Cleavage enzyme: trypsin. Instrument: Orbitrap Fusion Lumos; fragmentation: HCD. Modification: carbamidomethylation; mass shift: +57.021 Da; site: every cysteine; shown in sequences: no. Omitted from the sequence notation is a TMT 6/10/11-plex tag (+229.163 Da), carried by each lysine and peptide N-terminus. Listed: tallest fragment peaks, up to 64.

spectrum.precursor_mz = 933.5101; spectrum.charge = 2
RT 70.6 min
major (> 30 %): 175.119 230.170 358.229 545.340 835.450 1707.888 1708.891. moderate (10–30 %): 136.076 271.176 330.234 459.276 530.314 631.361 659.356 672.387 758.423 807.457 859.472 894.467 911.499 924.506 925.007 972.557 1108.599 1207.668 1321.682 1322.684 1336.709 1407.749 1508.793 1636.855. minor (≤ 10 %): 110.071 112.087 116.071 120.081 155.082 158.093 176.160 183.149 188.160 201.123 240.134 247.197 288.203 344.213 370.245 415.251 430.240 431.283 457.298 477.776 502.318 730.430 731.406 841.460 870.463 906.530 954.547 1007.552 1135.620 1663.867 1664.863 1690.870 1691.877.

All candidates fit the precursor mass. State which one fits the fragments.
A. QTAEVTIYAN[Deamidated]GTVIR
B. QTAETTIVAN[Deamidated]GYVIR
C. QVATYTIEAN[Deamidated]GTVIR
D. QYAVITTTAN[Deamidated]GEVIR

Option A. The b and y ion matches total 20 for A, 11 for B, 10 for C and 5 for D.

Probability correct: 0.99
Peak annotations: 112.087 (R-NH3 immonium), 136.076 (Y immonium), 158.093 (y1-NH3), 175.119 (y1), 201.123 (internal VT), 230.170 (whole tag), 271.176 (y2-NH3), 288.203 (y2), 330.234 (a1), 358.229 (b1), 370.245 (y3-NH3), 431.283 (a2), 459.276 (b2), 502.318 (a3), 530.314 (b3), 545.340 (y5), 631.361 (a4), 659.356 (b4), 730.430 (a5), 731.406 (y7), 758.423 (b5), 841.460 (b6-H2O), 859.472 (b6), 894.467 (y8), 924.506 (prec-H2O^2), 925.007 (prec-NH3^2), 954.547 (b7-H2O), 972.557 (b7), 1007.552 (y9), 1108.599 (y10), 1135.620 (b8), 1207.668 (y11), 1321.682 (b10), 1322.684 (b10 13C), 1336.709 (y12), 1407.749 (y13), 1508.793 (y14)